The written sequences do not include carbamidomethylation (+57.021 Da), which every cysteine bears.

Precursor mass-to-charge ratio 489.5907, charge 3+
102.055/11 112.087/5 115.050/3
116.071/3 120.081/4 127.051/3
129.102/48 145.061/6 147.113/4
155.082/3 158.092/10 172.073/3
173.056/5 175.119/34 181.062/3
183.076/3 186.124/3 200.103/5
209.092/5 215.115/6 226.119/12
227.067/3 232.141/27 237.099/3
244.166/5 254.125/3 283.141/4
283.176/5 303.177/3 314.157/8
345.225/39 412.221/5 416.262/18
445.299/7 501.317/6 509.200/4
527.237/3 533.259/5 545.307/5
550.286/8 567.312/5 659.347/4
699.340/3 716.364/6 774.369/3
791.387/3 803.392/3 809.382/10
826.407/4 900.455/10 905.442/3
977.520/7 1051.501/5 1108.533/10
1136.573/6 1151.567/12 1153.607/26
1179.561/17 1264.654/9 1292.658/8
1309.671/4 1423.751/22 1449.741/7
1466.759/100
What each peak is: 175.119: y1 +R; 416.262: y4 +GAI; 545.307: y5 +E; 659.347: y6 +N; 716.364: y7 +G; 803.392: y8 +S; 900.455: y9 +P; 1153.607: y11 +PR; 314.157: b2 +[Carbamyl]-NR; 567.312: b4 +PR; 1051.501: b9; 1108.533: b10 +G; 1179.561: b11 +A; 1292.658: b12 +I; 158.092: y1-NH3; 699.340: y7-NH3; 1136.573: y11-NH3; 550.286: b4-NH3; 791.387: b7-NH3; 905.442: b8-NH3; 1151.567: a11; 1264.654: a12; 1466.759: p; 102.055: Imm-E; 112.087: Imm-R-NH3
Likeliest peptide: [Carbamyl]-NRPRPSGNEGAIR
Confidence in the match: 75%
Next best: none
Measured neutral mass: 1465.750 Da

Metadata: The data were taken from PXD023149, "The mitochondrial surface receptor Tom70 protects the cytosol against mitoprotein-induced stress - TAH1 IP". In terms of species, the sample is from Saccharomyces cerevisiae. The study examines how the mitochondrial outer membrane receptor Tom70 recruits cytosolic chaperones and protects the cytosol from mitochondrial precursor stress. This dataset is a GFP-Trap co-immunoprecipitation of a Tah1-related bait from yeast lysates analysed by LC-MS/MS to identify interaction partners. The peptides result from digestion with trypsin. The peptides were measured on Q Exactive HF. Peaks come from MaxQuant's processed lists, in which most multiply charged fragments are given as 1+.